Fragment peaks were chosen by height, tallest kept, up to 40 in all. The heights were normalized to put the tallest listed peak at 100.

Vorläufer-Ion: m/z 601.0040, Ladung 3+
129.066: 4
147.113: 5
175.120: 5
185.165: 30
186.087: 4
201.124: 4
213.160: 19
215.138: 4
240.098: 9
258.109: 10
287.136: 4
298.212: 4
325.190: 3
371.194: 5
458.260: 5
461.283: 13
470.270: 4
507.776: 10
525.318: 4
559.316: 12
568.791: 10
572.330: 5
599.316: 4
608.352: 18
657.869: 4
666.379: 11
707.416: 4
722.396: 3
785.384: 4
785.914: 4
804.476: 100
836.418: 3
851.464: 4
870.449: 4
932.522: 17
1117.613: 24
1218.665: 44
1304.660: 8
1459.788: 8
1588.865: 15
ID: VLEQLTGQQPVFSKAR
Estimated confidence: very strong
Other possibilities: -
Molecular formula: C80H133N23O24; Monoisotopic mass: 1799.9894 Da; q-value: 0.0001; Order not shown by the fragments: G7-Q8, S13-A15
Marked peaks:
y1 175.120
y4 461.283
y5 608.352
y6 707.416
y7 804.476
y8 932.522
y10 1117.613
y10^2 559.316
y11 1218.665
y12^2 666.379
y13 1459.788
y14 1588.865
y15^2 851.464
b2 213.160
b4 470.270
y8-NH3^2 458.260
y12-NH3^2 657.869
y14-H2O^2 785.914
a2 185.165
internal-GQ 186.087
internal-LT 215.138
internal-EQ-H2O 240.098
internal-EQ 258.109
internal-TGQ 287.136
internal-QPV 325.190
internal-LEQ 371.194

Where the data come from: The study's record names Spodoptera frugiperda and Trichoplusia ni. Sample conditions: strain: High Five; material: cells; extract: tryptic peptides, high pH reversed-phase prefractionated; method: MaxQuant Andromeda peak list, HCD FTMS. Protease: trypsin. Where isotope peaks gave a fragment's charge, it was converted to its singly charged m/z.